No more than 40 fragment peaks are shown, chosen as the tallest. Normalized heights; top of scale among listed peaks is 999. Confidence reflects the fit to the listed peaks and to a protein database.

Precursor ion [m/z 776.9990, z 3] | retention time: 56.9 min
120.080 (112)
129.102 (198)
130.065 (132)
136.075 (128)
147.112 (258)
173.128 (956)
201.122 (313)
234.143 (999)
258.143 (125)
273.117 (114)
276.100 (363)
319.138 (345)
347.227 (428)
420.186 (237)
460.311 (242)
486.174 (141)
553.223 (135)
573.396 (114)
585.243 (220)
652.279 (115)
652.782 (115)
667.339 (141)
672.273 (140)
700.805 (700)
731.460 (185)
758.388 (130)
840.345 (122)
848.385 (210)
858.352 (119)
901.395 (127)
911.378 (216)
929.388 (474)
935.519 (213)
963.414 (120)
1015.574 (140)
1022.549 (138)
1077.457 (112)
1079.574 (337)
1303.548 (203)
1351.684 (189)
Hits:
1. TSC(+57.02)HVSWAPPENDGGSQVTHY: 99%
PTMs: carbamidomethylation on C3; Theoretical neutral mass: 2327.9866 Da; Precursor mass error: -4.9 ppm; Intensity explained: 42%; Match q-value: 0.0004; Protein: Titin (Ttn, A2ASS6); Residues: 20502-20522; Precursor neutral mass: 2327.975 Da; Specificity: one end was not made by the enzyme; Residues the ladder does not order: T1-H4, P10-E11, G14-V18, H20-Y21
Annotation:
120.080 (112) ?
129.102 (198) ?
130.065 (132) ?
136.075 (128) imm. Y
147.112 (258) ?
173.128 (956) ?
201.122 (313) ?
234.143 (999) ?
258.143 (125) ?
273.117 (114) internal GSQ
276.100 (363) ?
319.138 (345) y2
347.227 (428) ?
420.186 (237) y3
460.311 (242) ?
486.174 (141) b4
553.223 (135) internal PPEND
573.396 (114) ?
585.243 (220) b5
652.279 (115) y12^2
652.782 (115) y12^2 13C
667.339 (141) ?
672.273 (140) b6
700.805 (700) y13^2
731.460 (185) ?
758.388 (130) ?
840.345 (122) b7-H2O
848.385 (210) y8
858.352 (119) b7
901.395 (127) a8
911.378 (216) b8-H2O
929.388 (474) b8
935.519 (213) ?
963.414 (120) y9
1015.574 (140) ?
1022.549 (138) ?
1077.457 (112) y10
1079.574 (337) ?
1303.548 (203) y12
1351.684 (189) ?

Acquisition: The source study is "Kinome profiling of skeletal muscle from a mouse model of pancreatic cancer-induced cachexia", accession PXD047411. Species sampled: Mus musculus. Experimental condition: strain: C57BL/6J; material: quadriceps muscle; extract: multiplexed kinase inhibitor bead enrichment. Enzyme: trypsin. The instrument in this experiment was Q Exactive HF; ions were fragmented by HCD.